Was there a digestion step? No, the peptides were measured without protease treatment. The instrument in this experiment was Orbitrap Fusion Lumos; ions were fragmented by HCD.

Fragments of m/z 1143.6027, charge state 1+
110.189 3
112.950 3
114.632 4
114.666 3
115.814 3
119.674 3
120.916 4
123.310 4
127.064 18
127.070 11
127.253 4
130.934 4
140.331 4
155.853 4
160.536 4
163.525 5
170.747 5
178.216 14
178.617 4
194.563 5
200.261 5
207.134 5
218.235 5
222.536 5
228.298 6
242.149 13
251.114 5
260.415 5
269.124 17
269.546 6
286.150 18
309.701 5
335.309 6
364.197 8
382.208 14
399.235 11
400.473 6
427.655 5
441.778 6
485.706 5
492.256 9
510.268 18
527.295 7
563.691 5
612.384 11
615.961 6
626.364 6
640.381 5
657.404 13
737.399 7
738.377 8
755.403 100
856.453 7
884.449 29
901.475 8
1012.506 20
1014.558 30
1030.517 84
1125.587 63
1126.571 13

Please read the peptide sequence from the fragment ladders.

At charge 1+, a precursor m/z of 1143.6027 gives a neutral mass of 1142.595 Da.

With a proton (1.007) as the starting point, the b ladder from the N-terminus reads:
b2 286.150: +285.143 = a gap that fits E + R, or V + W (order open)
b3 399.235: +113.085 = L/I
b4 527.295: +128.060 = Q
b5 640.381: +113.086 = L/I
b6 755.403: +115.022 = D
b7 884.449: +129.046 = E
b8 1012.506: +128.057 = Q
What remains between the final b ion and the whole peptide (MH+, less water)? 113.09 = L/I

From these steps alone: (285.143 Da)LQLDEQL. Mass does not tell L from I, so L stands for either.

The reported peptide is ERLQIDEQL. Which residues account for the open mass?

285.143: ER, 285.144 by calculation
Its calculated mass is 1142.593 Da, and the precursor gives 1142.595.

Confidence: high
Assignments:
1014.558 → y8
286.150 → b2
399.235 → b3
527.295 → b4
640.381 → b5
755.403 → b6
884.449 → b7
1012.506 → b8
242.149 → y2-H2O
510.268 → b4-NH3
737.399 → b6-H2O
738.377 → b6-NH3
612.384 → a5
856.453 → a7
1125.587 → parent-H2O
1126.571 → parent-NH3